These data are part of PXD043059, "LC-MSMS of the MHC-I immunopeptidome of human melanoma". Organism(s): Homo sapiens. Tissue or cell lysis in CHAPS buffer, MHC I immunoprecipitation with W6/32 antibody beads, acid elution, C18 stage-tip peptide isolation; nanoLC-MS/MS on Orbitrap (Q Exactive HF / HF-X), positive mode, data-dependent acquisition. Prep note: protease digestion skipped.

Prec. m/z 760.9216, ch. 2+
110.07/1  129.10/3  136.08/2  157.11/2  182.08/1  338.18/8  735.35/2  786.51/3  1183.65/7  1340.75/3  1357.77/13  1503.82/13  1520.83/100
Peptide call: RIIQFKPGQDRY
Reliability: high, 90%
Monoisotopic mass: 1519.8259 Da | Intensity explained: 78% | Taxon: Homo sapiens | Measured neutral mass: 1519.829 Da
Ions assigned: 136.08 = Y immonium, 182.08 = y1, 338.18 = y2, 735.35 = y6, 786.51 = b6, 1183.65 = b10, 1520.83 = parent